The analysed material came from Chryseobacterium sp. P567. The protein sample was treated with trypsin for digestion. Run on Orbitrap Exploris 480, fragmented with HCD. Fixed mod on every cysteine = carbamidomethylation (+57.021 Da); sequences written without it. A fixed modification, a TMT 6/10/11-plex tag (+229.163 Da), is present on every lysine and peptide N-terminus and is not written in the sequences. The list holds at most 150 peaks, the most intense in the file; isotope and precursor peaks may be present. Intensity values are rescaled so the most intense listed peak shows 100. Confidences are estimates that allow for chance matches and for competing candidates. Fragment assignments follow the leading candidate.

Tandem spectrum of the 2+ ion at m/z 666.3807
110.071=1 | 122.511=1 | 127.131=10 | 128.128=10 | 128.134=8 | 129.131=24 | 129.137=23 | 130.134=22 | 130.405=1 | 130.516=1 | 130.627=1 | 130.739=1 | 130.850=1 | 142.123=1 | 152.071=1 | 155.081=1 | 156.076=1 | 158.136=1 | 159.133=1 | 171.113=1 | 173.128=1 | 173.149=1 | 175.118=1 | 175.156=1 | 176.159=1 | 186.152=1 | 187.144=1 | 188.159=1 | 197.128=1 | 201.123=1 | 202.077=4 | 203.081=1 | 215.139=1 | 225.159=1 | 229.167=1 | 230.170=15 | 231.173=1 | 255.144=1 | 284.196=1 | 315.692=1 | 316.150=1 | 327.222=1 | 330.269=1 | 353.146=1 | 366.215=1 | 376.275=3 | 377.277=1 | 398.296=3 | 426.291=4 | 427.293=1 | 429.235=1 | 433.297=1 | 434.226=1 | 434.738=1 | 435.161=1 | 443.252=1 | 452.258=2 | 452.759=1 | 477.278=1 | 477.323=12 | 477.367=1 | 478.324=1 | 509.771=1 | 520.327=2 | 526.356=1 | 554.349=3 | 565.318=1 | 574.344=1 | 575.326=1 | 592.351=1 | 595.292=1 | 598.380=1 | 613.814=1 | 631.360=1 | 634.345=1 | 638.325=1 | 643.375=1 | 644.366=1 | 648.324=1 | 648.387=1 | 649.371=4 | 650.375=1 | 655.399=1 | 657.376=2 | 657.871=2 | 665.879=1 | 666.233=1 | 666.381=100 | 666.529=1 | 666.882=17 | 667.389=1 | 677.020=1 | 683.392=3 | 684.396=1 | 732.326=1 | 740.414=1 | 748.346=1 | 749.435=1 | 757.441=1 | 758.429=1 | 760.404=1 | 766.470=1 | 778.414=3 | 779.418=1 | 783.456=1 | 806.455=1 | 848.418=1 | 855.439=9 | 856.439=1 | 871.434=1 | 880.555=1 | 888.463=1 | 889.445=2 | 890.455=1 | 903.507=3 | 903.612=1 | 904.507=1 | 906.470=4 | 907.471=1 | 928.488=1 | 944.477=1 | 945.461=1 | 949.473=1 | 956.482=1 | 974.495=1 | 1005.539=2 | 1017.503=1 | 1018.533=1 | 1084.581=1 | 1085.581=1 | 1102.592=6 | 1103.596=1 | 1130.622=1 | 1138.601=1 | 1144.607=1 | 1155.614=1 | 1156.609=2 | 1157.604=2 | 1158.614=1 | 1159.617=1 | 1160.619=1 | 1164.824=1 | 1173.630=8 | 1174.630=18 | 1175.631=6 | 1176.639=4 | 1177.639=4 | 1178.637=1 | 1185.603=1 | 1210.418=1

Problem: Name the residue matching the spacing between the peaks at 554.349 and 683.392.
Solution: A residue mass of 129.043, that of glutamate (E), matches the observed gap of 129.043.

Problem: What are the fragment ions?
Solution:
m/z 376.28: y1
m/z 477.32: y2
m/z 592.35: y3
m/z 649.37: y4
m/z 778.41: y5
m/z 906.47: y6
m/z 1005.54: y7
m/z 327.22: b1
m/z 426.29: b2
m/z 554.35: b3
m/z 683.39: b4
m/z 740.41: b5
m/z 855.44: b6
m/z 956.48: b7
m/z 574.34: y3-18
m/z 575.33: y3-17
m/z 631.36: y4-18
m/z 760.40: y5-18
m/z 888.46: y6-18
m/z 889.45: y6-17
m/z 398.30: a2
m/z 526.36: a3
m/z 655.40: a4
m/z 928.49: a7
m/z 657.38: prec-18^2
m/z 666.38: prec^2
m/z 230.17: cleaved tag
m/z 127.13: tag reporter
m/z 128.13: tag reporter
m/z 128.13: tag reporter
m/z 129.13: tag reporter
m/z 129.14: tag reporter
m/z 130.13: tag reporter
m/z 231.17: cleaved tag isotope
m/z 377.28: y1 isotope
m/z 427.29: b2 isotope
m/z 478.32: y2 isotope
m/z 650.38: y4 isotope
m/z 666.88: prec^2 isotope
m/z 667.39: prec^2 2nd isotope
m/z 684.40: b4 isotope
m/z 779.42: y5 isotope
m/z 856.44: b6 isotope
m/z 890.46: y6-17 isotope
m/z 907.47: y6 isotope

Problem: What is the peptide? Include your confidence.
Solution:
#1 PVQEGDTK, 99%

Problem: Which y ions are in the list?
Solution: y1, y2, y3, y4, y5, y6 and y7.

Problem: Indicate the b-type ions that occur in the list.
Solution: b1, b2, b3, b4, b5, b6 and b7.

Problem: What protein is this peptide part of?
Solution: Amino acid transporter (AOB46_16280, A0A0N0ZWR3, Chryseobacterium indologenes), residues 205 to 212; number of other genes with the same peptide: 5.